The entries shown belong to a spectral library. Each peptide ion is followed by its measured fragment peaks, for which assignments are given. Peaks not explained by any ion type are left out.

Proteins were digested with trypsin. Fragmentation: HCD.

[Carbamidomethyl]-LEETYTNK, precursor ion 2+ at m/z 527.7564
74.06; 6 = T immonium
84.05; 6 = E-18 immonium
84.08; 15 = K-17 immonium
86.10; 31 = L/I immonium
87.06; 7 = N immonium
102.06; 4 = E immonium
129.10; 21 = y1-18
130.09; 6 = y1-17
136.08; 11 = Y immonium
143.12; 100 = a1
147.11; 8 = y1
261.16; 10 = y2
272.16; 11 = a2
300.15; 6 = b2
362.20; 7 = y3
525.27; 4 = y4
626.31; 5 = y5
737.35; 3 = y6-18
755.36; 10 = y6
866.38; 3 = y7-18
884.40; 7 = y7
Probability correct: 85%

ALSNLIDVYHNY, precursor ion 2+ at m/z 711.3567
110.07; 59 = H immonium
136.08; 22 = Y immonium
157.13; 100 = a2
185.13; 53 = b2
315.17; 30 = LSN internal
386.20; 11 = b4
433.18; 50 = y3
499.29; 12 = b5
515.22; 12 = DVYH internal
596.24; 22 = y4
810.34; 24 = y6
923.42; 26 = y7
1237.59; 11 = y10
Probability correct: 99%

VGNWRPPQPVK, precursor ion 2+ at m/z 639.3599
129.10; 59 = a2
130.09; 66 = y1-17
147.11; 94 = y1
157.10; 16 = b2
159.09; 17 = W immonium
169.13; 84 = PV-28 internal
197.13; 36 = PV internal
226.12; 9 = PQ internal
246.18; 18 = y2
271.14; 21 = b3
323.17; 20 = PPQ internal
343.23; 77 = y3
355.69; 8 = b6^2
404.22; 7 = b7^2
429.22; 12 = a4
457.22; 8 = b4
459.73; 21 = b8-17^2
468.24; 45 = b8^2
479.27; 10 = RPPQ internal
516.77; 14 = b9^2
561.31; 7 = y9^2
589.82; 12 = y10^2
613.32; 50 = b5
665.40; 32 = y6
821.50; 14 = y7
907.49; 56 = a8
935.48; 100 = b8
1007.57; 8 = y8
1103.61; 19 = a10
1131.60; 9 = b10
Probability correct: 99%